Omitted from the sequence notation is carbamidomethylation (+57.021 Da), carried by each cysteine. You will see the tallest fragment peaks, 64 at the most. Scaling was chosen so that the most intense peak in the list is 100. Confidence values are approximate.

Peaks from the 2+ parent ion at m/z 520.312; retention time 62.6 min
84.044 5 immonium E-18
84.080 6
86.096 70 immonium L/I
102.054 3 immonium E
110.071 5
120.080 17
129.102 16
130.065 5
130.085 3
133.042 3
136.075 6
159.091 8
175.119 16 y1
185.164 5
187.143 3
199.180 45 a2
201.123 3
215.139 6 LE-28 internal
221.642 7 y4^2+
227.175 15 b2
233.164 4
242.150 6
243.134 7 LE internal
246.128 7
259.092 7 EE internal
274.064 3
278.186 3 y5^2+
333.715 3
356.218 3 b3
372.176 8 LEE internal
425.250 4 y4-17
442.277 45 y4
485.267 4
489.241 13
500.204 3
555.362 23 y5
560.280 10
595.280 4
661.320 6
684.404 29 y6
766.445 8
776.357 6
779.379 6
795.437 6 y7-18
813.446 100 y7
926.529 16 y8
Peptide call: LLEELPVAR
Match confidence: almost certain, 99%
Molecular formula: C47H82N12O14
Share of listed intensity explained: 72%
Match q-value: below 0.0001
Protein's organism: Toxoplasma gondii
Observed mass: 1038.609 Da
Order not shown by the fragments: P6-A8

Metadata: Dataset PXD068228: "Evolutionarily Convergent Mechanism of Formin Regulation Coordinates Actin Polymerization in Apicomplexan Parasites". Biological source: Toxoplasma gondii ME49. Experimental condition: strain: ME49; extract: in-gel tryptic digest. Proteolysis was carried out with trypsin. Instrument for these spectra: Orbitrap Eclipse.